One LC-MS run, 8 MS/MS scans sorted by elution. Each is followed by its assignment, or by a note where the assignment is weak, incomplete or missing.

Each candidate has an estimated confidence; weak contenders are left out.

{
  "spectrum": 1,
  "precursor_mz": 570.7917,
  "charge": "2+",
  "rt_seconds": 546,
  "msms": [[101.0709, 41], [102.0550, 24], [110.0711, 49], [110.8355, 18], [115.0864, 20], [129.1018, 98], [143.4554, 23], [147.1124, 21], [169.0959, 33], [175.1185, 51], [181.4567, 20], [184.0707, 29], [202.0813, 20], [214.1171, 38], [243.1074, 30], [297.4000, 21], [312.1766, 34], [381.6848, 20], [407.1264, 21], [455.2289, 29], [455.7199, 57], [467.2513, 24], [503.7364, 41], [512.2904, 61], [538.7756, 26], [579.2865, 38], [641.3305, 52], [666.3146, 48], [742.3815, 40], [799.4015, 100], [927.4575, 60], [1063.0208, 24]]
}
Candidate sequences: {"VNQGTESLHR": "99%"}
PTMs: none
Elemental formula: C46H77N17O17
Fragment matches: 175.12 (y1), 312.18 (y2), 512.29 (y4), 641.33 (y5), 742.38 (y6), 799.40 (y7), 927.46 (y8), 214.12 (b2), 455.23 (y8-H2O²⁺), 455.72 (y8-NH3²⁺), 243.11 (int. NQ), 101.07 (immonium Q), 102.06 (immonium E), 110.07 (immonium H)

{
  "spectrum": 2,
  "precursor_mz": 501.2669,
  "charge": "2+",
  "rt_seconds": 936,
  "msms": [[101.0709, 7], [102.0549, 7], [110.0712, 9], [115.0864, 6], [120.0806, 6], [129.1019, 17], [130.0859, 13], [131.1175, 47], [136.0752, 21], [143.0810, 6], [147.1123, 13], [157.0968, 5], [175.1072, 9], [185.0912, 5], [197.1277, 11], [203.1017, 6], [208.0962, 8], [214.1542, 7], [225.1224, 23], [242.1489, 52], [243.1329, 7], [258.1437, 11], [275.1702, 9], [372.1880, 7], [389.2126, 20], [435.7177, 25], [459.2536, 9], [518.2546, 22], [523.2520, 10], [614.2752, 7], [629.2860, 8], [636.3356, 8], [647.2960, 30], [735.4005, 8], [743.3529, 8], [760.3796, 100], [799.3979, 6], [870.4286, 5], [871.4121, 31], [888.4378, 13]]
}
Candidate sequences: {"IQLEENQK": "99%"}
PTMs: none
Elemental formula: C42H72N12O16
Fragment matches: 147.11 (y1), 275.17 (y2), 389.21 (y3), 518.25 (y4), 647.30 (y5), 760.38 (y6), 888.44 (y7), 242.15 (b2), 129.10 (y1-H2O), 130.09 (y1-NH3), 258.14 (y2-NH3), 372.19 (y3-NH3), 629.29 (y5-H2O), 743.35 (y6-NH3), 870.43 (y7-H2O), 871.41 (y7-NH3), 435.72 (y7-H2O²⁺), 225.12 (b2-NH3), 214.15 (a2), 243.13 (int. LE), 101.07 (immonium Q), 102.05 (immonium E)

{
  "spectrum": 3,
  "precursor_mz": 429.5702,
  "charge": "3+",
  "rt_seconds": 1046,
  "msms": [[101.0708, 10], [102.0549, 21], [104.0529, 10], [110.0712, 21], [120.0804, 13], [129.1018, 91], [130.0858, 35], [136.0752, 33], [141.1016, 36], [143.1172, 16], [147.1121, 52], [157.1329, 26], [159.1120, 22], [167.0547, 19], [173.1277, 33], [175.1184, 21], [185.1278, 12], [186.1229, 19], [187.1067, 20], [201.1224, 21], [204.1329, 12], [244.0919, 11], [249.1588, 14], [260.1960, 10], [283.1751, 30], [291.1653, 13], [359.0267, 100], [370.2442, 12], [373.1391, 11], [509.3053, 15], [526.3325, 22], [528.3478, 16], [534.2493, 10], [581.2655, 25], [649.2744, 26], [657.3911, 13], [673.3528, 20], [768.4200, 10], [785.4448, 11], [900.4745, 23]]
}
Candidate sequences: unknown

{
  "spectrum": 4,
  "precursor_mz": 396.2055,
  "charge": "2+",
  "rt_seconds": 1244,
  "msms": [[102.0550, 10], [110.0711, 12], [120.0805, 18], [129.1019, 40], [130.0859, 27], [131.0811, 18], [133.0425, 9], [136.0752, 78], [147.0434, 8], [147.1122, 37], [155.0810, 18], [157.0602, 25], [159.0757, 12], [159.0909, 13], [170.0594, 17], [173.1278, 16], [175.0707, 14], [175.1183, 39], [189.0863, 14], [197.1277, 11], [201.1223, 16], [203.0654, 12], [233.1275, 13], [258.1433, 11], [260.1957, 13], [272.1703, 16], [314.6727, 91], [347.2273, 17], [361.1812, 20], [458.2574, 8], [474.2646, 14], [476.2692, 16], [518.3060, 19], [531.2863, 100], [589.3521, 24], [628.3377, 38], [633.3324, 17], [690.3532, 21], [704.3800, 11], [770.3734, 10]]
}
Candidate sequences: {"TGDFVPR": "90%"}
PTMs: none
Elemental formula: C35H54N10O11
Fragment matches: 175.12 (y1), 272.17 (y2), 518.31 (y4), 633.33 (y5), 690.35 (y6), 159.08 (b2), 131.08 (a2), 120.08 (immonium F)
Likely interfering peptide: SDLESLK [z=2] - 147.11 (y1), 203.07 (b2), 260.20 (y2), 347.23 (y3), 476.27 (y4), 589.35 (y5), 704.38 (y6)

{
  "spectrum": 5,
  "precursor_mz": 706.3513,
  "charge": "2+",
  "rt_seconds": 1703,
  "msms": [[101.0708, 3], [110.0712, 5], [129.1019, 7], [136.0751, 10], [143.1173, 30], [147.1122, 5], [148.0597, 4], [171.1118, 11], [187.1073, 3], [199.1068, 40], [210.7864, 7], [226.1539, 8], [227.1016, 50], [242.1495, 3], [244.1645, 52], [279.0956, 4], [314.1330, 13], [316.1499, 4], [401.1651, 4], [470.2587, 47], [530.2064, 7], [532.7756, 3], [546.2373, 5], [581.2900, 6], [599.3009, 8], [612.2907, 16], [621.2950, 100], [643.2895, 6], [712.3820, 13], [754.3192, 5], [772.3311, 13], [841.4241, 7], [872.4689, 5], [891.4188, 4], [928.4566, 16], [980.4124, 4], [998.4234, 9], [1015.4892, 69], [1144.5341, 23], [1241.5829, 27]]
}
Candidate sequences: unknown

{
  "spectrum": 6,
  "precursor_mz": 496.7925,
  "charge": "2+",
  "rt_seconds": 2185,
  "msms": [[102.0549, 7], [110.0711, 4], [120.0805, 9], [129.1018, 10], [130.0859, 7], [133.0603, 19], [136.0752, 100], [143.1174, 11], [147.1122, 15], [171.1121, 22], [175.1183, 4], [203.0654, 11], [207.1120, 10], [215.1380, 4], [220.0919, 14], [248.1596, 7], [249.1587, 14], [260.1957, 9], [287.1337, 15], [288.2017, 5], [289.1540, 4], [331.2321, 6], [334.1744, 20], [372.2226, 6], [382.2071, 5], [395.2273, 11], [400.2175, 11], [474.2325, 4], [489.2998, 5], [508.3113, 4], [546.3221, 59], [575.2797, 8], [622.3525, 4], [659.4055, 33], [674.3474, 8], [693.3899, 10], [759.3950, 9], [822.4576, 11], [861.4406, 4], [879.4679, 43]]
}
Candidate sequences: no peptide assigned

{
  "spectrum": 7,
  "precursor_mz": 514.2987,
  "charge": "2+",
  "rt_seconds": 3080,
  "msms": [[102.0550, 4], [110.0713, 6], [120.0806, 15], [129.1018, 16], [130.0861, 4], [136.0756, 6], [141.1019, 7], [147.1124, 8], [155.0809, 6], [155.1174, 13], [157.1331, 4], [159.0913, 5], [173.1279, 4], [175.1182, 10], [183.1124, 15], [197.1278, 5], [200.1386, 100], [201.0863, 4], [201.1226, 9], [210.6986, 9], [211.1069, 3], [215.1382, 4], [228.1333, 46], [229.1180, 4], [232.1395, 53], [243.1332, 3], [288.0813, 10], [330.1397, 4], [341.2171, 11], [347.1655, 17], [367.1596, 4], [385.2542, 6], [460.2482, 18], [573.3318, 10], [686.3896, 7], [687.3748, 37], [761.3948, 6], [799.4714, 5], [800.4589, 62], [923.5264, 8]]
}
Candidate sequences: {"VQLNIANQK": "55%", "VQNLIANQK": "15%"}
Two adjacent residues could be the other way round.
Fragment matches for the first candidate: 147.11 (y1), 460.25 (y4), 573.33 (y5), 687.37 (y6), 800.46 (y7), 228.13 (b2), 341.22 (b3), 129.10 (y1-H2O), 130.09 (y1-NH3), 211.11 (b2-NH3), 200.14 (a2)

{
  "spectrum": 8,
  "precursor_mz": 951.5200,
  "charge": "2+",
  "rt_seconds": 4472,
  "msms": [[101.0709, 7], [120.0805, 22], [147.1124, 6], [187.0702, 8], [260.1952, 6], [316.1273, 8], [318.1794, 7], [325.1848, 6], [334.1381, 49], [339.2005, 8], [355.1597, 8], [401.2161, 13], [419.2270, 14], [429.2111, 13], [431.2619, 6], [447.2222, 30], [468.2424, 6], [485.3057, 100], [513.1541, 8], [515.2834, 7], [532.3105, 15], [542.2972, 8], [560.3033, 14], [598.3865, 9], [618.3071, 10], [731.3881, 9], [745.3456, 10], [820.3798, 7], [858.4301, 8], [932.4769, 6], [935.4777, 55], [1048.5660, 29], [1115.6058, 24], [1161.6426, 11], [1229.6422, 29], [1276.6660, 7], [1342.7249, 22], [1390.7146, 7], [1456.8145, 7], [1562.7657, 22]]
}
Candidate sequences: no confident match

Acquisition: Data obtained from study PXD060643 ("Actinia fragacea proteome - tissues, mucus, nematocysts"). Source species: Actinia fragacea. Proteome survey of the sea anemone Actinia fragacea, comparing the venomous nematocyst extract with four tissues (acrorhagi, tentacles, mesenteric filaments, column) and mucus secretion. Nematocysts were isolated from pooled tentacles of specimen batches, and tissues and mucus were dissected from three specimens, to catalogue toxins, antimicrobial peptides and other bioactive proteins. Sample details: extract: SDT buffer protein extract, trypsin digest. enzyme=trypsin. The data come from Q Exactive HF.